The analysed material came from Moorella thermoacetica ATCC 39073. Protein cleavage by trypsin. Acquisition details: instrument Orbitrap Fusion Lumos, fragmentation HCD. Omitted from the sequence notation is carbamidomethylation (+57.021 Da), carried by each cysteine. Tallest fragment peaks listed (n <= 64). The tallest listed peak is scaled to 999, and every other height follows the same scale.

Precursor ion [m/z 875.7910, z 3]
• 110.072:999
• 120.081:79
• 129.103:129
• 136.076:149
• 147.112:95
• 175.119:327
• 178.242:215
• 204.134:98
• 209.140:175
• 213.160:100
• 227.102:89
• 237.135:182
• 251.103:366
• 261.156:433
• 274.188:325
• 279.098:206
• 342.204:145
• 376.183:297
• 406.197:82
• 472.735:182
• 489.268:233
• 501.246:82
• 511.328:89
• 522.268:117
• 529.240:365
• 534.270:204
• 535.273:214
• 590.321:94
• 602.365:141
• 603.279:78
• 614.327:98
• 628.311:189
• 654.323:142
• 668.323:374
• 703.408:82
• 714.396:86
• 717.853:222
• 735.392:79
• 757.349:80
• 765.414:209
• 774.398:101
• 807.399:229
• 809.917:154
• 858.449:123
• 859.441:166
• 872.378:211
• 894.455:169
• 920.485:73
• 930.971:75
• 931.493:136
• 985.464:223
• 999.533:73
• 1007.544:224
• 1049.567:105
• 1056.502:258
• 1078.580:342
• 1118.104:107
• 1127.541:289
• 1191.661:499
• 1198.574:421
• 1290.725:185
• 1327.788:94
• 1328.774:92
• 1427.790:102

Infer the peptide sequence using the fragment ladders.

With a charge of 3+, the precursor at m/z 875.7910 amounts to 2624.351 Da as a neutral molecule.

y series, reading in from the C-terminus, initial value water plus a proton (19.018):
y1 147.112: +128.094 = K
y2 204.134: +57.022 = G
y3 261.156: +57.022 = G
y4 376.183: +115.027 = D
y5 489.268: +113.085 = L/I
y7 765.414: +276.146 = possibly L/I + Y
y8 894.455: +129.041 = E
y9 1007.544: +113.089 = L/I
y10 1078.580: +71.036 = A
y11 1191.661: +113.081 = L/I
y12 1290.725: +99.064 = V
y13 1427.790: +137.065 = H
Remainder from the last y ion to MH+: 1197.57 = a gap (residues unknown)

Stepping through the b ions from the N-terminus, beginning from a proton (1.007):
b2 279.098: +278.091 = possibly D + Y, or F + M, or M + M(+15.99)
b4 529.240: +250.142 = possibly H + L/I
b5 628.311: +99.071 = V
b6 757.349: +129.038 = E
b7 872.378: +115.029 = D
b8 985.464: +113.086 = L/I
b9 1056.502: +71.038 = A
b10 1127.541: +71.039 = A
b11 1198.574: +71.033 = A

What the steps support is [278.091][250.142]VEDLAAAHVLALE[276.146]LDGGK; they leave the rest open. I and L are not distinguished.

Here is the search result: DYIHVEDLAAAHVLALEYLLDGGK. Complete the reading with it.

278.091 = DY (calculated 278.090)
250.142 = IH (calculated 250.143)
276.146 = YL (calculated 276.147)
Total: 2624.349 Da calculated, 2624.351 Da from the precursor.

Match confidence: 0.99
Peak labels:
110.072: imm H
129.103: y(1)-H2O
136.076: imm Y
147.112: y(1)
204.134: y(2)
209.140: internal HV-CO
213.160: internal VL
237.135: internal HV
251.103: a(2)
261.156: y(3)
279.098: b(2)
342.204: internal LLD
376.183: y(4)
406.197: internal LEY
489.268: y(5)
501.246: a(4)
529.240: b(4)
628.311: b(5)
668.323: b(12)++
714.396: y(13)++
717.853: b(13)++
757.349: b(6)
765.414: y(7)
774.398: b(14)++
809.917: b(15)++
872.378: b(7)
894.455: y(8)
930.971: b(17)++
985.464: b(8)
999.533: y(19)++
1007.544: y(9)
1056.502: b(9)
1078.580: y(10)
1127.541: b(10)
1191.661: y(11)
1198.574: b(11)
1290.725: y(12)
1427.790: y(13)